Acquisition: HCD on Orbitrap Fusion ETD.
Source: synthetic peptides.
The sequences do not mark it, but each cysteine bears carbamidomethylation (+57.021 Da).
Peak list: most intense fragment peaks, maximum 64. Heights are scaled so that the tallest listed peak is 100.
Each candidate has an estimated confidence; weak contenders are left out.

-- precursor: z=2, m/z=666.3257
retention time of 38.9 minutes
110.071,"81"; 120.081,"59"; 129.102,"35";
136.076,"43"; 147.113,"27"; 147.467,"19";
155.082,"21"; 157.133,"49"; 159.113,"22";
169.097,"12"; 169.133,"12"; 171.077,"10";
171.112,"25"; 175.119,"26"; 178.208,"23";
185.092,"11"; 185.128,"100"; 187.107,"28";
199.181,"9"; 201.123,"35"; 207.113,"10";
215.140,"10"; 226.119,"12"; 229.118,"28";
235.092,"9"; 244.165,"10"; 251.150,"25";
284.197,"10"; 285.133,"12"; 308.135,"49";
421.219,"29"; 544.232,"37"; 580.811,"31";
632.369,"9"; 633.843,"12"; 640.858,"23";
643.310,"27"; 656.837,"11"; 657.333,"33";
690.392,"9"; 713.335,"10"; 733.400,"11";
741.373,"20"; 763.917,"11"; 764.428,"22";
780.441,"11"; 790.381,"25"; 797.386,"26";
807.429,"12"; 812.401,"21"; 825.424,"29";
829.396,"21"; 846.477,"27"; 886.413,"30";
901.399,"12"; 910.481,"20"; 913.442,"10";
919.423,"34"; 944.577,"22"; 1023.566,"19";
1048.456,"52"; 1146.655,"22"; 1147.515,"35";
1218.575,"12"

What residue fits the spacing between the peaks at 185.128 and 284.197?
Taking the difference yields 99.069, in agreement with valine (V), residue mass 99.068.

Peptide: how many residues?
Residue count: 12.

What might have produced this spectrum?
LAVEEFVHATSE
Chance of being right: 95%

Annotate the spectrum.
b2+ at 185.13, imm H at 110.07, imm F at 120.08, y9+ at 1048.46, a2+ at 157.13, y5+ at 544.23, y10+ at 1147.52, y8+ at 919.42, parent-H2O++ at 657.33, y6+ at 643.31, y7+ at 790.38, y11+ at 1218.58, y8-H2O+ at 901.40, b3+ at 284.20, y2+ at 235.09

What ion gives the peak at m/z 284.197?
The ion b3+ accounts for m/z 284.197: the first 3 residues (LAV), charge 1+.

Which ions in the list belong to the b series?
b2 and b3.